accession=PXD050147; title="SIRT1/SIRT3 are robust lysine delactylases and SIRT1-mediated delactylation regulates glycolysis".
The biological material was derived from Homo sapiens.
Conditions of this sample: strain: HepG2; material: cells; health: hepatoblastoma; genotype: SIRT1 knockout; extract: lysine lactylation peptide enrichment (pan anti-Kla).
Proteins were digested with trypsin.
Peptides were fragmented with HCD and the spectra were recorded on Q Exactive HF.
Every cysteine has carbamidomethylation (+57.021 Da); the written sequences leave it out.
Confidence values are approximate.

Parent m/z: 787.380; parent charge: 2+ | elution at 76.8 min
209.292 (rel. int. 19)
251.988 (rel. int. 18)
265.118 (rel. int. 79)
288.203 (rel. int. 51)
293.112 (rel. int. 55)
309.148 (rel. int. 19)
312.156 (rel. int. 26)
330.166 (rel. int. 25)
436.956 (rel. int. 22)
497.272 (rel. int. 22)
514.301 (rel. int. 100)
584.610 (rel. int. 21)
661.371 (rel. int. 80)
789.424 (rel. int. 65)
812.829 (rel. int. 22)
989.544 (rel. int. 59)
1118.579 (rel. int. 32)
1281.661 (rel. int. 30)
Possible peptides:
  EYYEK[+72.0211]QFPEIR [75%]
Observed mass: 1572.745 Da
Peaks accounted for:
- y2, 288.20
- y4, 514.30
- y5, 661.37
- y6, 789.42
- y7, 989.54
- y8, 1118.58
- y9, 1281.66
- b2, 293.11
- y4-NH3, 497.27
- a2, 265.12
- internal-EK[+72.0211]-H2O, 312.16
- internal-EK[+72.0211], 330.17